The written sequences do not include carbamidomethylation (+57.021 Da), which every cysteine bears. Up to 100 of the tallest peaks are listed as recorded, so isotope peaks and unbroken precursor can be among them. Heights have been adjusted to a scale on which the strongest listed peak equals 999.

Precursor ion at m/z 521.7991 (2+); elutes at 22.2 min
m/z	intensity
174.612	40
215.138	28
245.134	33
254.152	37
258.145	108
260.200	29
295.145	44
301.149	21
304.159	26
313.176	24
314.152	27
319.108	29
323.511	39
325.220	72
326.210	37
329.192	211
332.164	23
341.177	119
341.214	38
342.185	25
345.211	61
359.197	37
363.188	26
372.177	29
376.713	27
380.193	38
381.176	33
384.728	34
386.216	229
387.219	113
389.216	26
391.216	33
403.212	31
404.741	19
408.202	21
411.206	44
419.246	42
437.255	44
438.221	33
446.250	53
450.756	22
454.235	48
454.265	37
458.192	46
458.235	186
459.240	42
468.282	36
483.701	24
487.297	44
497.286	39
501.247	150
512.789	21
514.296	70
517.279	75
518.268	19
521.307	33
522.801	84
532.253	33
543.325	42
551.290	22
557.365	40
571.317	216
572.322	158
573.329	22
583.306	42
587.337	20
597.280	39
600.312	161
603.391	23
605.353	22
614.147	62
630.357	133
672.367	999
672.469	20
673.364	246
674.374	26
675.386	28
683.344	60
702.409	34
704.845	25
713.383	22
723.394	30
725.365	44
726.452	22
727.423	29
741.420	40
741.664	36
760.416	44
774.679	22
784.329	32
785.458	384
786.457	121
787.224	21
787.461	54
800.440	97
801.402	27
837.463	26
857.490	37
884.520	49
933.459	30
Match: GTVITIEGPR (0.99)
Modified residues: none; Formula: C45H79N13O15; Precursor error: +1.7 ppm; Share of listed intensity explained: 40%; Bonds covered: 6 of 9; Measured neutral mass: 1041.584 Da; Residues the ladder does not order: G1-T2, G8-R10
Ion assignments: 329.192 is y3 +GPR; 458.235 is y4 +E; 571.317 is y5 +I; 672.367 is y6 +T; 785.458 is y7 +I; 884.520 is y8 +V; 258.145 is b3 +GTV; 454.265 is b5-H2O; 512.789 is precursor-H2O^2; 459.240 is y4 iso1; 572.322 is y5 iso1; 573.329 is y5 iso2; 786.457 is y7 iso1; 787.461 is y7 iso2

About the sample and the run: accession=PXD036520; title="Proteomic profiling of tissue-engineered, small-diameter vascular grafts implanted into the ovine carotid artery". The origin of the sample is Ovis aries. Digestion of the proteins employed trypsin. Acquired on timsTOF Pro.